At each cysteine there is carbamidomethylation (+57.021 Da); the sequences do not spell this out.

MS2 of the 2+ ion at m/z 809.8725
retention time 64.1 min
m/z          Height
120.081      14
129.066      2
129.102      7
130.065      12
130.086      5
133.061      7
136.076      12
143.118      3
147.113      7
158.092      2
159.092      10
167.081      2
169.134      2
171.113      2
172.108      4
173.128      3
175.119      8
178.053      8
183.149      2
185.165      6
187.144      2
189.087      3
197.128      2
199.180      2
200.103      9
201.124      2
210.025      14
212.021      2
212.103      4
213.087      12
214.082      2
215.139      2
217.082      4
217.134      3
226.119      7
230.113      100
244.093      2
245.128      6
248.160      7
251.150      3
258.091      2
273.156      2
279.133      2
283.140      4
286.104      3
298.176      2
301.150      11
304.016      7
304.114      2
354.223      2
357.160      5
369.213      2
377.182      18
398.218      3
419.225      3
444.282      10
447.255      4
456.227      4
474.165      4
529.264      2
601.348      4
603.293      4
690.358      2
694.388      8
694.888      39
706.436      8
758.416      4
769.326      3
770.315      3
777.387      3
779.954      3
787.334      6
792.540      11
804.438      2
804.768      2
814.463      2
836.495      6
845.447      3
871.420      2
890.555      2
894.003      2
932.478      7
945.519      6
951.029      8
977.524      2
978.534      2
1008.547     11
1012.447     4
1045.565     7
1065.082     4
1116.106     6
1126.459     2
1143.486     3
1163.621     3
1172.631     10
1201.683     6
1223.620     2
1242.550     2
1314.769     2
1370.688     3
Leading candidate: AGTAGWNEPQMVFPN, 0.99
Elemental formula: C72H103N19O22S
Intensity explained: 36%
Bond coverage: 8 of 14
Protein: Actin-like protein 8 (ACTL8, Q9H568)
Protein's organism: Homo sapiens
Precursor neutral mass: 1617.730 Da
Peptide ends: one end was not made by the enzyme
Residues whose order the peaks leave open: A1-G2, G5-E8, P9-Q10, F13-P14
Matched peaks: 230.113 b3 | 377.182 y3 | 120.081 imm(F) | 213.087 y2-NH3 | 301.150 b4 | 159.092 imm(W) | 133.061 y1 | 787.334 b8 | 357.160 internal PQM | 456.227 internal PQMV | 603.293 internal PQMVF | 212.103 b3-H2O | 1012.447 b10 | 283.140 b4-H2O | 770.315 b8-NH3 | 1143.486 b11 | 769.326 b8-H2O | 129.066 b2 | 273.156 a4 | 1242.550 b12 | 1126.459 b11-NH3

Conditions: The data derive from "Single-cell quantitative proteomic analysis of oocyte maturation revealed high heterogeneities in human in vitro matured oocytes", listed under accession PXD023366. Organism of origin: Homo sapiens. The sample: material: oocyte (single cell); time: metaphase II; treatment: in vitro maturation. Proteolysis was carried out with trypsin. Instrument used: Q Exactive HF. Fragmentation used: HCD.